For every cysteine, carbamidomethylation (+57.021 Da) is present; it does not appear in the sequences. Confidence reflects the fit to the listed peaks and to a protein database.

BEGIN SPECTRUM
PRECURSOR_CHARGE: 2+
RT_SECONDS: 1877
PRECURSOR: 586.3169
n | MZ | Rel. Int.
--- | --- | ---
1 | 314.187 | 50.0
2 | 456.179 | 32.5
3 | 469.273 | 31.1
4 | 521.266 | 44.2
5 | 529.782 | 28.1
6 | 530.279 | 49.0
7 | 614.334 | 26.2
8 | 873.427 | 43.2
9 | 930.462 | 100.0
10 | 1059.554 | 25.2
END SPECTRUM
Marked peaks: 521.27 (y8-NH3++), 529.78 (y8++), 614.33 (y4), 873.43 (y6), 930.46 (y7)
Candidate peptides:
#1 IKGQMYYLR, probability 0.99
Molecular formula: C54H86N14O13S
Calculated monoisotopic mass: 1170.6219 Da
Mass error: -2.3 ppm
Explained intensity: 56%
Backbone bonds with an ion: 4 of 8
Source protein: RagB/SusD domain protein (Fjoh_4094, A5FCG9)
Taxon: Flavobacterium johnsoniae
Order not shown by the fragments: Q4-M5, Y6-R9

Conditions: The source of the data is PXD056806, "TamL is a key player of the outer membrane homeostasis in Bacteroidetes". The sample derives from Flavobacterium johnsoniae. The protease used was trypsin. Instrument | timsTOF Pro.